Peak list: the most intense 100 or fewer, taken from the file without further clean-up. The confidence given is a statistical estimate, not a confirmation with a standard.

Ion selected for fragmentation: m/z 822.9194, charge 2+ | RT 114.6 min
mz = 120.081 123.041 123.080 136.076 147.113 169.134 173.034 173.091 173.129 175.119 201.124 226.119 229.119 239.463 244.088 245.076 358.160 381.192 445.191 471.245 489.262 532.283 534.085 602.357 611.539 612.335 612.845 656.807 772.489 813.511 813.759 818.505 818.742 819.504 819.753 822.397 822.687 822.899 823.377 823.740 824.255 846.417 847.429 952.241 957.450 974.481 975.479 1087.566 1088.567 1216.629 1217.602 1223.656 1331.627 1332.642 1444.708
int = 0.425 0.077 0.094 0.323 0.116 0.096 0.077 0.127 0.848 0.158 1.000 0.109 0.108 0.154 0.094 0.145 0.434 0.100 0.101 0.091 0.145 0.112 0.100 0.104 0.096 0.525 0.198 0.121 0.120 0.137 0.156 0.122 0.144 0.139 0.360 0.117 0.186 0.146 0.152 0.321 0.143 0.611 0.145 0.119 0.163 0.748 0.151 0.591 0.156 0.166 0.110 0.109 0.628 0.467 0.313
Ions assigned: 147.11 (y(1)); 173.13 (a(2)); 201.12 (b(2)); 229.12 (int(ID)); 245.08 (int(DE)); 358.16 (int(IDE)); 471.25 (int(LIDE)); 489.26 (y(4)); 602.36 (y(5)); 846.42 (y(7)); 957.45 (y(8)-17); 974.48 (y(8)); 975.48 (y(8) isotope); 1087.57 (y(9)); 1088.57 (y(9) isotope); 1216.63 (y(10)); 1331.63 (y(11)); 1444.71 (y(12))
Peptide: SLIDELQDEID[Carbamidomethyl]GLK
Assignment confidence: 70%
Alternatives: none in contention
Measured neutral mass: 1643.824 Da

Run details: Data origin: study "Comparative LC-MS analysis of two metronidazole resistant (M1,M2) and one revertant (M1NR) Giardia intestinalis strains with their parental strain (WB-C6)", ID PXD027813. Sample: Giardia lamblia ATCC 50803. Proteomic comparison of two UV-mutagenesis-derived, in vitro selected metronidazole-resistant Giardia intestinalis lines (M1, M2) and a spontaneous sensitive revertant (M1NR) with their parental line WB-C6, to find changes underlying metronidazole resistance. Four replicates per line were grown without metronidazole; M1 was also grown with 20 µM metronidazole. Recorded for this sample: material: trophozoite cells; medium: TYI-S-33; strain: WB-C6; genotype: parental, metronidazole sensitive. Digest: trypsin. Setup: Q Exactive Plus, HCD.